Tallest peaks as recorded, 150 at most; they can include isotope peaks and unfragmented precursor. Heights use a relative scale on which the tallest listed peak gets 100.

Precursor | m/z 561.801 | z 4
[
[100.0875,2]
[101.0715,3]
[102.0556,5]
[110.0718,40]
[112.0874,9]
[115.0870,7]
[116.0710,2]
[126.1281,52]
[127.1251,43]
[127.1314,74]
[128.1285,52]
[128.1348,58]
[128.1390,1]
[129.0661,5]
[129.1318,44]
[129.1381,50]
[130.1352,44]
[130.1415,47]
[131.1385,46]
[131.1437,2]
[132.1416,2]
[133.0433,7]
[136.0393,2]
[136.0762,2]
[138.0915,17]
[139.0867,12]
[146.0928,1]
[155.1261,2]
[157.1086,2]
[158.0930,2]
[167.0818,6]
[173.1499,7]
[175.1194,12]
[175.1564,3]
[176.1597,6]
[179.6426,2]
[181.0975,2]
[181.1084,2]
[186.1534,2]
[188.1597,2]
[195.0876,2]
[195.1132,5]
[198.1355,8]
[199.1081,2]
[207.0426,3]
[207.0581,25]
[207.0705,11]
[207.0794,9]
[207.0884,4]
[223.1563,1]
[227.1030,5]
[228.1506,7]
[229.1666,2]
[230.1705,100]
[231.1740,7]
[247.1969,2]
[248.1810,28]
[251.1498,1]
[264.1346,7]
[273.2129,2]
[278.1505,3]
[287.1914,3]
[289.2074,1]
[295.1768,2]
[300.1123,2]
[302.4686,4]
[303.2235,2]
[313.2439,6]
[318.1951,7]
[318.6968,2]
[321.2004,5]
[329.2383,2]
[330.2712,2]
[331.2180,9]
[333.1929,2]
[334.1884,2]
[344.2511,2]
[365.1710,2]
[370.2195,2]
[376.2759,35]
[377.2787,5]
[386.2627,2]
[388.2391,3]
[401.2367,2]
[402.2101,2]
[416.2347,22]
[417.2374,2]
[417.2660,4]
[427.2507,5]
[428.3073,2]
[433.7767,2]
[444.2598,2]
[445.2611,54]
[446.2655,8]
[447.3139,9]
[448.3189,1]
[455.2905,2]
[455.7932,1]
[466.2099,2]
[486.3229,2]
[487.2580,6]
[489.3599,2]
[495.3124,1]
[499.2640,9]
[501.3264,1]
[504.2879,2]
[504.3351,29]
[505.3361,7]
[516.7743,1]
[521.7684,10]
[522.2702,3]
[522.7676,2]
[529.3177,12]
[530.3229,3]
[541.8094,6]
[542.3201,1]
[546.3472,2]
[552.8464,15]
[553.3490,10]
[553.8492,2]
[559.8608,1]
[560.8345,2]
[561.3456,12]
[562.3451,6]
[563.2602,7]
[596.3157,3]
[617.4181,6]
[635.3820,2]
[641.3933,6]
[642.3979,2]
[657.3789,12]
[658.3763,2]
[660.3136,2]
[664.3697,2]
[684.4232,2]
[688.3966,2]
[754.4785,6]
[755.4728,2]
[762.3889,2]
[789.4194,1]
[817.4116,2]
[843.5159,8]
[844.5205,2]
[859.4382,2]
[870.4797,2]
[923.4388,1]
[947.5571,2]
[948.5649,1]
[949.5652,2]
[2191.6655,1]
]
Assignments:
376.2759 → y1
447.3139 → y2
504.3351 → y3
641.3933 → y4
321.2004 → y4²⁺
754.4785 → y5
552.8464 → y8²⁺
287.1914 → b1
416.2347 → b2
529.3177 → b3
657.3789 → b4
817.4116 → b5
487.2580 → b6²⁺
486.3229 → y3-H2O
521.7684 → b7-H3PO4²⁺
388.2391 → a2
501.3264 → a3
789.4194 → a5
658.3763 → int. PPRLHG
101.0715 → Q immonium
102.0556 → E immonium
110.0718 → H immonium
112.0874 → R-NH3 immonium
133.0433 → C(cam) immonium
230.1705 → whole tag
126.1281 → reporter ion
127.1251 → reporter ion
127.1314 → reporter ion
128.1285 → reporter ion
128.1348 → reporter ion
128.1390 → reporter ion
129.1318 → reporter ion
129.1381 → reporter ion
130.1352 → reporter ion
130.1415 → reporter ion
131.1385 → reporter ion
131.1437 → reporter ion
132.1416 → reporter ion isotope
231.1740 → whole tag isotope
377.2787 → y1 isotope
417.2374 → b2 isotope
448.3189 → y2 isotope
505.3361 → y3 isotope
522.2702 → b7-H3PO4²⁺ isotope
522.7676 → b7-H3PO4²⁺ 2nd isotope
530.3229 → b3 isotope
553.3490 → y8²⁺ isotope
553.8492 → y8²⁺ 2nd isotope
642.3979 → y4 isotope
755.4728 → y5 isotope
Assignment: [+229.1629]-GELQC[+57.0215]RS[+79.9663]PPRLHGAK[+229.1629] [secure]
Formula: C87[13C]8H161N28[15N]2O28PS; Monoisotopic mass: 2243.1764 Da; Share of listed intensity explained: 66%; Protein match: TBC1 domain family member 10A (TBC1D10A, Q9BXI6); Residues: 377-391; Taxon: Homo sapiens; Precursor neutral mass: 2243.175 Da; Order taken from the database: P8-R10

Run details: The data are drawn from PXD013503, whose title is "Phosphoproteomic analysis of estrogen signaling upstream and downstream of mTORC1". Sample from Homo sapiens. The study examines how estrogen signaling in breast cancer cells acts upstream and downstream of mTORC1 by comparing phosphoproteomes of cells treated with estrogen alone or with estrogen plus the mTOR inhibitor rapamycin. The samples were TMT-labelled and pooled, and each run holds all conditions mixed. Sample details: strain: MCF-7; material: cells; mixed conditions: estrogen; estrogen plus rapamycin. The spectra were recorded on Q Exactive.